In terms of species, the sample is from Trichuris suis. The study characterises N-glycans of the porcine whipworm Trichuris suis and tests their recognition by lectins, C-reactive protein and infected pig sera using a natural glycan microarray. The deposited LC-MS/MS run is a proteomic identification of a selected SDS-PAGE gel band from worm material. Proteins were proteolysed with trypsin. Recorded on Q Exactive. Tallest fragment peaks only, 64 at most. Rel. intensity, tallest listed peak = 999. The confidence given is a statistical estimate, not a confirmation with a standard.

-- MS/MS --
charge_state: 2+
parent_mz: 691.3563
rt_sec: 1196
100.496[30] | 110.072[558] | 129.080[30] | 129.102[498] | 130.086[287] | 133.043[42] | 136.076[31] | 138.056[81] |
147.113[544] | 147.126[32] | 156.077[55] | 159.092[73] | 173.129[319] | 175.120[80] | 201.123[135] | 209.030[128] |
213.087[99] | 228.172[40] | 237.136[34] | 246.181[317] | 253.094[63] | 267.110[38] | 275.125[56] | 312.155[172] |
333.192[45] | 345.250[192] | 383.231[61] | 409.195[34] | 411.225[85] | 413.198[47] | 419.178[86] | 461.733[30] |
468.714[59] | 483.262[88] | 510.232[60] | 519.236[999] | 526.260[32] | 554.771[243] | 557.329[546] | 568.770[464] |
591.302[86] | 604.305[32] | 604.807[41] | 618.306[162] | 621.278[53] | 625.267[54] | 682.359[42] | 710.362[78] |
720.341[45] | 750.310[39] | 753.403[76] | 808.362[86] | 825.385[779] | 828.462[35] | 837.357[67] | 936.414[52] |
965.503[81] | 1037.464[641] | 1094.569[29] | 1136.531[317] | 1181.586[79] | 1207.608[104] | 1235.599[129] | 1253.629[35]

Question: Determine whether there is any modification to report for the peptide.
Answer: No, nothing to report.

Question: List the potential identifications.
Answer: SLSEHRDPDVVK
Confidence in the match: confident, 99%
Other candidates: nothing close

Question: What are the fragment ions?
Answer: 110.07 is H immonium, 129.10 is y1-H2O, 130.09 is y1-NH3, 147.11 is y1, 173.13 is a2, 201.12 is b2, 213.09 is internal-DP, 228.17 is y2-H2O, 246.18 is y2, 267.11 is internal-EH, 312.16 is internal-PDV, 345.25 is y3, 409.20 is internal-HRD, 411.23 is internal-PDVV, 413.20 is b7++, 483.26 is y8++, 510.23 is b9-H2O++, 519.24 is b9++, 557.33 is y5, 568.77 is b10++, 591.30 is y10++, 618.31 is b11++, 682.36 is precursor-H2O++, 710.36 is b6, 808.36 is b7-NH3, 825.39 is b7, 828.46 is y7, 1037.46 is b9, 1094.57 is y9, 1136.53 is b10, 1181.59 is y10, 1207.61 is a11, 1235.60 is b11